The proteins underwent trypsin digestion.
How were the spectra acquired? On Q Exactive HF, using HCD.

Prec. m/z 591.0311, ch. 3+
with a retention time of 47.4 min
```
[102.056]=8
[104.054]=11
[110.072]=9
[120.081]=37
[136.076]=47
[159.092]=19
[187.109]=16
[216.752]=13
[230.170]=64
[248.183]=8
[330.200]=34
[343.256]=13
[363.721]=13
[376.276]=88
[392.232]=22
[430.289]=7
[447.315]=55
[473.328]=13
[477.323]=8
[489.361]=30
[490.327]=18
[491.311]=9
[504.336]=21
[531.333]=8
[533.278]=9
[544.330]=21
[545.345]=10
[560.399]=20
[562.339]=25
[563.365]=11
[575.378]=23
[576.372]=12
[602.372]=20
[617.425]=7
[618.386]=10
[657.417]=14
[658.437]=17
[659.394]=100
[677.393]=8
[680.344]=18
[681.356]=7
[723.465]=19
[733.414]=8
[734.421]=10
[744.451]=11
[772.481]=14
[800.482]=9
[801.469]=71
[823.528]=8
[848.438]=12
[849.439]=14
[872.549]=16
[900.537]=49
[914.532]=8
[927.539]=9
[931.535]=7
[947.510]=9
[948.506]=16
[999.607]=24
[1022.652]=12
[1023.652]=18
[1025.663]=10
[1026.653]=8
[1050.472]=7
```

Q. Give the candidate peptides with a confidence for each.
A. (+229.16)-SINISGVVLPDAK(+229.16)
Reliability: 98%
Also possible: nothing close

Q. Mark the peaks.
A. whole tag at 230.17; y4 2+ at 330.20; y1 at 376.28; b2 at 430.29; y2 at 447.32; b3 at 544.33; y3 at 562.34; b4 at 657.42; y4 at 659.39; b5 at 744.45; y5 at 772.48; b6 at 801.47; b7 at 900.54; b8 at 999.61